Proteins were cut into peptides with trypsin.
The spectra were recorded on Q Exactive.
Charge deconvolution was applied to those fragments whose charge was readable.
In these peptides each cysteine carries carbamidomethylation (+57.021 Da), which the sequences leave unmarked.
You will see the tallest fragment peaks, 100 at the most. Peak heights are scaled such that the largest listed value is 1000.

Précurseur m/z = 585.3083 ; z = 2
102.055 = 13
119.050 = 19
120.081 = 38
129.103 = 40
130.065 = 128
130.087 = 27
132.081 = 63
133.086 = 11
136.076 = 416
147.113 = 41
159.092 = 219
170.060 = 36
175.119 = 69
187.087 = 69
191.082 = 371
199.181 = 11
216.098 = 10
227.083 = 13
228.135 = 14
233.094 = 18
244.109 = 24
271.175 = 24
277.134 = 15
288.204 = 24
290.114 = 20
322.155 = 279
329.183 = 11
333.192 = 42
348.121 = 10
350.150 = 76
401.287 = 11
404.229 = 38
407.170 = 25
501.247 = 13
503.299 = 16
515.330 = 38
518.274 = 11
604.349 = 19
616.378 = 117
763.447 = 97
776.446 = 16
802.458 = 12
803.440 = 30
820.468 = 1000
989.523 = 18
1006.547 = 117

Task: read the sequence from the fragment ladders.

The precursor ion at m/z 585.3083 carries charge 2+, so its neutral mass is 1168.602 Da.

The y ions, taken from the C-terminus, build up from water plus a proton (19.018):
y1 175.119: +156.101 = R
y2 288.204: +113.085 = L/I
y3 401.287: +113.083 = L/I
y4 515.330: +114.043 = N
y5 616.378: +101.048 = T
y6 763.447: +147.069 = F
y7 820.468: +57.021 = G
y8 1006.547: +186.079 = W
Going from the last y ion to the whole peptide (MH+): 163.06 = Y

b series read N-terminus first; origin at a proton (1.007):
b2 350.150: +349.143 = a gap consistent with W + Y
b3 407.170: +57.020 = G

The matching peptide is YWGFTNILR; 1168.603 Da is its calculated mass. The ladders do not distinguish L from I.

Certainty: 99%
Peak identities:
  120.081 Imm-F
  136.076 Imm-Y
  159.092 Imm-W
  175.119 y1+
  216.098 TN internal
  228.135 NI internal
  244.109 WG internal
  271.175 y2-NH3+
  288.204 y2+
  322.155 a2+
  329.183 TNI internal
  350.150 b2+
  401.287 y3+
  407.170 b3+
  515.330 y4+
  616.378 y5+
  763.447 y6+
  802.458 y7-H2O+
  803.440 y7-NH3+
  820.468 y7+
  989.523 y8-NH3+
  1006.547 y8+